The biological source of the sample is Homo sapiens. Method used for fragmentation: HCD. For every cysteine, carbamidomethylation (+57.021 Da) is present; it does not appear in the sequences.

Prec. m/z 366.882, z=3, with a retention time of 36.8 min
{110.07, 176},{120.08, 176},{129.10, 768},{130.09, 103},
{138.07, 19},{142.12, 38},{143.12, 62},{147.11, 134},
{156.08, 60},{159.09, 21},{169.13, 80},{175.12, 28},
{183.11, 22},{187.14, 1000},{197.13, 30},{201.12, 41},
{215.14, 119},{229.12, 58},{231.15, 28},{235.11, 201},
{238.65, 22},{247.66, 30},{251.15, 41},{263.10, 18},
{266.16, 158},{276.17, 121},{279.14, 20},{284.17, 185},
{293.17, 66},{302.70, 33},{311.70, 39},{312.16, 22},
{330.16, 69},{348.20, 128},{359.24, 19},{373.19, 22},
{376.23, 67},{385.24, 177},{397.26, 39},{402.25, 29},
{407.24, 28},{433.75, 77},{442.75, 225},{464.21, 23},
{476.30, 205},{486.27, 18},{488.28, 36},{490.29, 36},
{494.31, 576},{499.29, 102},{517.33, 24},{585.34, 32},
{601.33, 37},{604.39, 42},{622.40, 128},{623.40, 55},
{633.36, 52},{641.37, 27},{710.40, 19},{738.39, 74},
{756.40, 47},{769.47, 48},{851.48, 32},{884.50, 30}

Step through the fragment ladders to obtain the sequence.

From precursor m/z 366.882 and charge 3+, the neutral mass comes to 1097.624 Da.

y ions, from the C-terminus, starting at water plus a proton (19.018):
y1 147.11: +128.09 = K
y2 284.17: +137.06 = H
y3 397.26: +113.09 = L/I
y4 494.31: +97.05 = P
y5 622.40: +128.09 = K
y6 769.47: +147.07 = F
y7 884.50: +115.03 = D
From the last y ion to the intact peptide (MH+): 214.13 = a gap that may be L/I + T (this step gives no order)

Start at 1.007 (a proton) and follow the b series from the N-terminus:
b2 215.14: +214.13 = a gap that may be L/I + T (this step gives no order)
b3 330.16: +115.02 = D

These singly charged ions give only part of the sequence: (214.13 Da)DFKPLHK. Mass does not tell L from I, so L stands for either.

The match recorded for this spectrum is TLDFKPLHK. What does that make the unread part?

The gap of 214.13 is TL, calculated 214.132.
Its calculated mass is 1097.623 Da, and the precursor gives 1097.624.

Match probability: 99%
What each peak is: 110.07: imm(H), 120.08: imm(F), 129.10: y1-H2O, 130.09: y1-NH3, 147.11: y1, 187.14: a2, 197.13: b2-H2O, 201.12: internal LD-CO, 215.14: b2, 229.12: internal LD, 235.11: internal DF-CO, 247.66: y4²⁺, 251.15: internal LH, 263.10: internal DF, 266.16: y2-H2O, 276.17: internal FK, 284.17: y2, 311.70: y5²⁺, 312.16: b3-H2O, 330.16: b3, 348.20: internal PLH, 385.24: y6²⁺, 397.26: y3, 433.75: y7-H2O²⁺, 442.75: y7²⁺, 476.30: y4-H2O, 490.29: y8-H2O²⁺, 494.31: y4, 499.29: y8²⁺, 622.40: y5, 769.47: y6, 884.50: y7